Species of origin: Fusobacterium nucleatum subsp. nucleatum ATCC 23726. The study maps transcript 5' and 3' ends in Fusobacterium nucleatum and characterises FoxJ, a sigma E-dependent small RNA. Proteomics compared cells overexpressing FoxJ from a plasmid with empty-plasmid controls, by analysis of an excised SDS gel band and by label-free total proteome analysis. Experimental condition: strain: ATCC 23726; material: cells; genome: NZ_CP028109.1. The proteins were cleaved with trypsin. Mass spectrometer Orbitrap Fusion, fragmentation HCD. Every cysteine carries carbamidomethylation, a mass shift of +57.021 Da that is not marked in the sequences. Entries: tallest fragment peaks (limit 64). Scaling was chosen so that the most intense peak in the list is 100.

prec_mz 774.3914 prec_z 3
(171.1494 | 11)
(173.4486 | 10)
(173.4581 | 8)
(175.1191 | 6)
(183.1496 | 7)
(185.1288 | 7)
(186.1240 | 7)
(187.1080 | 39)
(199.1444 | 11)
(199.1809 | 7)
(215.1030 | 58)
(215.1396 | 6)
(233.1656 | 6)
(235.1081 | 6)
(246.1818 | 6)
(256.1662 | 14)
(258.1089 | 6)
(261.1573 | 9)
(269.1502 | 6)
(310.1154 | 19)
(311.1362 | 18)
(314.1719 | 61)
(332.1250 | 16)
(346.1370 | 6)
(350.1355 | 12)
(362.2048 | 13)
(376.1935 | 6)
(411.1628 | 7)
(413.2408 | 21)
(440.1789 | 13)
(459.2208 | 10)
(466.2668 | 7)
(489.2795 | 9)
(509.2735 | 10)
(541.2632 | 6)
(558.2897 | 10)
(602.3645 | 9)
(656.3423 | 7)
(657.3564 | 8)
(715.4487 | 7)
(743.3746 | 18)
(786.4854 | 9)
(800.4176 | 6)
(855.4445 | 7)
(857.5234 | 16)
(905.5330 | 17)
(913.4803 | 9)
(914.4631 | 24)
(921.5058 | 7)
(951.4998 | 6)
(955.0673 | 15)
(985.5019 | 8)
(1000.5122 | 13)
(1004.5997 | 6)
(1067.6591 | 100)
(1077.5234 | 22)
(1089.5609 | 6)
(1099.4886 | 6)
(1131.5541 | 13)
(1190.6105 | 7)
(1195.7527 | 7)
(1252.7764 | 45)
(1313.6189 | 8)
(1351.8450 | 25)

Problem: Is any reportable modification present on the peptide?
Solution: No, none.

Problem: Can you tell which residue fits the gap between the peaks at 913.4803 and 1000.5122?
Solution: Taking the difference yields 87.0319, in agreement with serine (S), residue mass 87.0320.

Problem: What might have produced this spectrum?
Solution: {"KVEIGGSENYIMSGISFFTNK": "firm"}

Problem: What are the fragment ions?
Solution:
- y2, 261.1573
- y3, 362.2048
- y4, 509.2735
- y5, 656.3423
- y6, 743.3746
- y8, 913.4803
- y9, 1000.5122
- y10, 1131.5541
- b8, 800.4176
- b9, 914.4631
- b10, 1077.5234
- b11, 1190.6105
Likely also present: DVVVVGSSNIVGKPIAALILNSR (3+, m/z 774.46): y1 175.1191, b2 215.1030, b3 314.1719, y3 376.1935, b4 413.2408, y4 489.2795, y5 602.3645, y6 715.4487, y7 786.4854, y8 857.5234, y10 1067.6591, y11 1195.7527, y12 1252.7764, y13 1351.8450